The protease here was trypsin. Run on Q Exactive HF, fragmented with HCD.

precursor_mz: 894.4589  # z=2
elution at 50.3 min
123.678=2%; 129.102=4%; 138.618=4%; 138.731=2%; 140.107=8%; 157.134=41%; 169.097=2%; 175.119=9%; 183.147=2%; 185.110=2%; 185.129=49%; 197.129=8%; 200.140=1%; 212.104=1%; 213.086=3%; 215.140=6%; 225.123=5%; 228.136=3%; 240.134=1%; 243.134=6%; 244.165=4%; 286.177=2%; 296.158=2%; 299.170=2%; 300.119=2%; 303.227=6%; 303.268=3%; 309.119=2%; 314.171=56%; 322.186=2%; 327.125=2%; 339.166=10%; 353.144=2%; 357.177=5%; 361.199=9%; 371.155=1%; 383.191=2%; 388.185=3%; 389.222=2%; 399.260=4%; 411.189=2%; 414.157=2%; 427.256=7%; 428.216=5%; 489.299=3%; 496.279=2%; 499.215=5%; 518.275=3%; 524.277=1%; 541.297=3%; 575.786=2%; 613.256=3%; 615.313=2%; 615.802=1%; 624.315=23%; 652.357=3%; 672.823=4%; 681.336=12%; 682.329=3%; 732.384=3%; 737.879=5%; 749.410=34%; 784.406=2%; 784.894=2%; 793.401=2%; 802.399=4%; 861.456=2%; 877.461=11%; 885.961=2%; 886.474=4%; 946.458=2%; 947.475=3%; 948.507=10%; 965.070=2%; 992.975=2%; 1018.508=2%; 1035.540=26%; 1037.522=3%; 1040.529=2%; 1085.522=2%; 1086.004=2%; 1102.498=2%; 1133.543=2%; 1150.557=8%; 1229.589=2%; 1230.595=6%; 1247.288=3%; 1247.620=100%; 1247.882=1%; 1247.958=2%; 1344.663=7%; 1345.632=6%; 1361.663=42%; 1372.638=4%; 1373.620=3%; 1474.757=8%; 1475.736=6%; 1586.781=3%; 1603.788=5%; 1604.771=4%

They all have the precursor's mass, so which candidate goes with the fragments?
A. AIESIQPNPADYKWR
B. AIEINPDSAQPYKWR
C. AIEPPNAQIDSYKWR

B, AIEINPDSAQPYKWR. Matched b and y ions by option: 10 for A, 23 for B and 10 for C.

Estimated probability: 99%
Ions assigned: 157.134 -> a2, 175.119 -> y1, 185.129 -> b2, 200.140 -> IN-CO internal, 212.104 -> NP internal, 213.086 -> PD internal, 215.140 -> IE-CO internal, 225.123 -> IE-H2O internal, 228.136 -> IN internal, 243.134 -> IE internal, 286.177 -> a3, 296.158 -> b3-H2O, 300.119 -> PDS internal, 314.171 -> b3, 339.166 -> EIN-H2O internal, 357.177 -> EIN internal, 361.199 -> y2, 371.155 -> PDSA internal, 389.222 -> PYK internal, 399.260 -> a4, 427.256 -> b4, 489.299 -> y3, 499.215 -> PDSAQ internal, 518.275 -> y8²⁺, 524.277 -> b5-NH3, 541.297 -> b5, 575.786 -> y9²⁺, 615.313 -> y10-H2O²⁺, 615.802 -> y10-NH3²⁺, 624.315 -> y10²⁺, 652.357 -> y4, 672.823 -> y11-NH3²⁺, 681.336 -> y11²⁺, 732.384 -> y5-NH3, 737.879 -> y12²⁺, 749.410 -> y5, 793.401 -> y13-H2O²⁺, 802.399 -> y13²⁺, 877.461 -> y6, 948.507 -> y7, 1018.508 -> y8-NH3, 1035.540 -> y8, 1133.543 -> y9-NH3, 1150.557 -> y9, 1230.595 -> y10-NH3, 1247.620 -> y10, 1361.663 -> y11, 1474.757 -> y12, 1603.788 -> y13